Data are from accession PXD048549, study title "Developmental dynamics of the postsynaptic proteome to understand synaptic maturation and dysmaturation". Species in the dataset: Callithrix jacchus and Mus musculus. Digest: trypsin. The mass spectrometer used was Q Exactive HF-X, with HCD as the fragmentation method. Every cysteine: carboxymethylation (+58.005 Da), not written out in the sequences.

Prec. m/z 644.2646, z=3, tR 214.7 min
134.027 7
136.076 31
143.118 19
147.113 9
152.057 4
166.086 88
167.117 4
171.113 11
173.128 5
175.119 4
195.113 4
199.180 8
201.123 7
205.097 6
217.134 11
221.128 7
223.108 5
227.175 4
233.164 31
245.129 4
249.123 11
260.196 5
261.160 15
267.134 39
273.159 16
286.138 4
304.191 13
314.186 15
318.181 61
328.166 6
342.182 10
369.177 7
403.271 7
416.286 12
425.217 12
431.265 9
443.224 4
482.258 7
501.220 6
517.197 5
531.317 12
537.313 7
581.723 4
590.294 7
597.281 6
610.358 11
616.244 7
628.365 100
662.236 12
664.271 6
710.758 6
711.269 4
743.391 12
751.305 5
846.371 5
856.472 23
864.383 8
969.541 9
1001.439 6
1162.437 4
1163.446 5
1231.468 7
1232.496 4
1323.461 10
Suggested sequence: YSEHFSIHCCPPFTF (0.99)
Mods: only the fixed ones; Elemental formula: C89H115N19O26S2; Calculated mass: 1929.7702 Da; Intensity explained: 33%; Bond coverage: 10 of 14; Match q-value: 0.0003; Observed mass: 1929.772 Da; Termini: one end was not made by the enzyme; Order not shown by the fragments: Y1-H4, P12-F13
What each peak is: 136.076 [imm Y]; 166.086 [y1]; 223.108 [a2]; 249.123 [y2-H2O]; 267.134 [y2]; 443.224 [internal PPFT]; 501.220 [b8^2]; 517.197 [b4]; 581.723 [b9^2]; 590.294 [y5-H2O]; 662.236 [b10^2]; 664.271 [b5]; 710.758 [b11^2]; 751.305 [b6]; 846.371 [b7-H2O]; 864.383 [b7]; 1001.439 [b8]; 1162.437 [b9]; 1163.446 [b9 iso1]; 1323.461 [b10]